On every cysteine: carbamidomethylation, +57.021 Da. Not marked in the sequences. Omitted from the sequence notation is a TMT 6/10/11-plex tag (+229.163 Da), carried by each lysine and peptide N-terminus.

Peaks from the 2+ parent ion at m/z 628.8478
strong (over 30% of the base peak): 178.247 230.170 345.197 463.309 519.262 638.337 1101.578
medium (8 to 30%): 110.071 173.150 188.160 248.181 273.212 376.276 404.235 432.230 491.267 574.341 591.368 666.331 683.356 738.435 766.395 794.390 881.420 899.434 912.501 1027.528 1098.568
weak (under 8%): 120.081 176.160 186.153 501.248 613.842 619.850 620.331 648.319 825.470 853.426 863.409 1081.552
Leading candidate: DSSFQSK
Conf.: 99%
Modified residues: only the fixed ones
Elemental formula: C49[13C]8H91N11[15N]2O18
Monoisotopic mass: 1255.6814 Da
Explained intensity: 68%
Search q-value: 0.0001
Protein's organism: Homo sapiens
Neutral mass: 1255.681 Da
Residues the ladder does not order: none
Fragment matches:
376.276	y1
463.309	y2
591.368	y3
738.435	y4
825.470	y5
912.501	y6
345.197	b1
432.230	b2
519.262	b3
666.331	b4
794.390	b5
881.420	b6
574.341	y3-NH3
501.248	b3-H2O
648.319	b4-H2O
863.409	b6-H2O
404.235	a2
491.267	a3
638.337	a4
766.395	a5
853.426	a6
619.850	p-H2O^2
620.331	p-NH3^2
120.081	imm. F
230.170	tag ion

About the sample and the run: Source species: Homo sapiens. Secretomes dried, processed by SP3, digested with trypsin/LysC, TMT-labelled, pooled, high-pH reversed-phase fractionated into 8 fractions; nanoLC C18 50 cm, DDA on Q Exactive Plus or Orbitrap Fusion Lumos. Experimental condition: material: secretome (cell culture supernatant). Enzymatic digestion was performed using trypsin.